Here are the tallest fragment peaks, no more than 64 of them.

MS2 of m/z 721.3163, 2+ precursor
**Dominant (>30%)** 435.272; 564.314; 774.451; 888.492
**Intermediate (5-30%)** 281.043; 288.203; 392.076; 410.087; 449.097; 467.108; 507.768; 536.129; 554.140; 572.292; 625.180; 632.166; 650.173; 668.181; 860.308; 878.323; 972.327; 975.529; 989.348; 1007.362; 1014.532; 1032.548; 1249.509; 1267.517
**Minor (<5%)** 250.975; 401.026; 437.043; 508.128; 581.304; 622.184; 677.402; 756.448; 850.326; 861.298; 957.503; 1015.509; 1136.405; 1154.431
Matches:
1. C[Trioxidation]EEGSNPLEFLR 85%
Mods: trioxidation on C1
Error: -0.7 ppm
Protein match: Serine-repeat antigen protein 6 (SERA6, Q9TY96)
Residues: 684-695
Organism: Plasmodium falciparum
Precursor neutral mass: 1440.618 Da
Order not shown by the fragments: C1-E2
Peaks accounted for:
288.203 y2
435.272 y3
564.314 y4
677.402 y5
774.451 y6
888.492 y7
975.529 y8
1032.548 y9
581.304 y10(2+)
281.043 b2
410.087 b3
467.108 b4
554.140 b5
668.181 b6
878.323 b8
1007.362 b9
1154.431 b10
1267.517 b11
756.448 y6-18
1014.532 y9-18
507.768 y9-18(2+)
572.292 y10-18(2+)
392.076 b3-18
449.097 b4-18
536.129 b5-18
650.173 b6-18
860.308 b8-18
861.298 b8-17
989.348 b9-18
1249.509 b11-18
850.326 a8

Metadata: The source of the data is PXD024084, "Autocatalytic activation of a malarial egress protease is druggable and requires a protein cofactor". Material from Plasmodium falciparum 3D7 was analysed. The study examines how the malaria parasite egress protease SERA6 is activated at egress. Internally HA-tagged SERA6 (SERA6-mTAP) was immunoprecipitated from schizonts sampled over the course of egress. Coomassie-stained gel bands were analysed by peptide mapping to define the processed SERA6 species and co-purifying proteins. Recorded for this sample: material: schizonts (in human erythrocytes); extract: anti-HA immunoprecipitate, SDS-PAGE gel band; fraction: gel band H. The protein sample was treated with trypsin for digestion. Fragmentation by CID; spectra measured on Orbitrap Fusion Lumos.